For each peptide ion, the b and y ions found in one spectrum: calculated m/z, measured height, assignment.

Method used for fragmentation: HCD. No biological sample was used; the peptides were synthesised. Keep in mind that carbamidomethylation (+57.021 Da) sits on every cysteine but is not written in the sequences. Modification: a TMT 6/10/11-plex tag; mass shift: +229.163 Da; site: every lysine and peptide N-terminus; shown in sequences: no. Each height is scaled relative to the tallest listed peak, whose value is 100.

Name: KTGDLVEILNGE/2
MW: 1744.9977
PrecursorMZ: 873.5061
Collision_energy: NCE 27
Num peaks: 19
205.082 2 y2
319.125 9 y3
432.209 7 y4
536.842 13 b6 2+
545.293 4 y5
587.428 1 b1
601.363 65 b7 2+
657.905 100 b8 2+
674.336 2 y6
714.447 83 b9 2+
771.469 54 b10 2+
799.980 19 b11 2+
860.524 8 b4
886.488 2 y8
973.608 2 b5
1072.677 5 b6
1201.719 6 b7
1314.803 7 b8
1427.887 3 b9

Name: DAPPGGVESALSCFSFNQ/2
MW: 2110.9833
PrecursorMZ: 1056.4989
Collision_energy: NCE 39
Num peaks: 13
147.076 28 y1
261.119 32 y2
345.197 97 b1
416.234 80 b2
513.287 45 b3
667.361 32 b5
724.383 100 b6
823.451 48 b7
952.494 29 b8
1039.526 26 b9
1110.563 32 b10
1223.647 13 b11
1310.679 5 b12

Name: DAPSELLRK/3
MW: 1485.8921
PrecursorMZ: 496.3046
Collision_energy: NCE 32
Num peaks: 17
266.692 3 y2 2+
323.234 4 y3 2+
345.197 37 b1
376.276 47 y1
379.776 81 y4 2+
416.234 29 b2
444.297 2 y5 2+
487.813 1 y6 2+
513.287 2 b3
532.377 2 y2
536.340 25 y7 2+
556.319 14 b8 2+
571.858 100 y8 2+
600.319 19 b4
729.362 84 b5
842.446 23 b6
955.530 4 b7

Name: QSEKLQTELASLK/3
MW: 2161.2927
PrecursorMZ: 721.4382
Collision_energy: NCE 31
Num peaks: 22
358.229 17 b1
376.276 62 y1
466.284 21 b4 2+
489.360 25 y2
522.826 34 b5 2+
574.303 11 b3
576.392 58 y3
586.856 75 b6 2+
637.379 36 b7 2+
647.429 60 y4
701.901 92 b8 2+
758.443 100 b9 2+
760.513 38 y5
793.961 92 b10 2+
795.006 32 y10 2+
837.477 34 b11 2+
889.556 23 y6
894.019 17 b12 2+
903.043 49 y12 2+
990.603 38 y7
1118.662 15 y8
1231.746 8 y9

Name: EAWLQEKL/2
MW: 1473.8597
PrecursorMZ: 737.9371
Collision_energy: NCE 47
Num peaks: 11
359.213 100 b1
430.250 96 b2
489.360 21 y2
616.329 57 b3
618.402 14 y3
729.413 24 b4
746.461 18 y4
857.472 10 b5
859.545 5 y5
986.514 6 b6
1116.661 2 y7